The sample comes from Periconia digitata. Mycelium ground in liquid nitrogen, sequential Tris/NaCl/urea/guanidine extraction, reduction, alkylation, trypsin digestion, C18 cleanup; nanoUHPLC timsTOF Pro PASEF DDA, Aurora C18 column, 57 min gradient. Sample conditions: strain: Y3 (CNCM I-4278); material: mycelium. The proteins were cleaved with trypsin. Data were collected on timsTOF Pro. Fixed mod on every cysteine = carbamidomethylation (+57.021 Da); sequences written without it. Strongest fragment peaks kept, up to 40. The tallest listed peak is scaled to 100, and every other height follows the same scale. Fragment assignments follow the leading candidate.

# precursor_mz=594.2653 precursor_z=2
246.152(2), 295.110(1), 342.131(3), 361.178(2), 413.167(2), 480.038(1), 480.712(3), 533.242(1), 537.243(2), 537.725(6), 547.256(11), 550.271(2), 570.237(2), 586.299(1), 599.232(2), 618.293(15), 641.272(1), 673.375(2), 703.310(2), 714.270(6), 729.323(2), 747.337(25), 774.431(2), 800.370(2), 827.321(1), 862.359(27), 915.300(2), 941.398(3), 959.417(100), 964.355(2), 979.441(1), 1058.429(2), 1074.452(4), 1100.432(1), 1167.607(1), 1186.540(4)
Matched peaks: y2 +AR (246.152), y3 +D (361.178), y4 +W (547.256), y5 +A (618.293), y6 +E (747.337), y7 +D (862.359), y8 +P (959.417), y9 +D (1074.452), y9^2 (537.725), b5 (570.237), b6 +A (641.272), y6-H2O (729.323), y8-H2O (941.398), internal-PDEAWD (714.270)
Putative peptide: LDPDEAWDAR [firm]
Elemental formula: C51H74N14O19
Error: -7.9 ppm
Matched intensity: 84%
Protein match: Uncharacterized protein (PDIGIT_LOCUS13588, A0A9W4UTF6)
Location: 105-114
Residues whose order the peaks leave open: A9-R10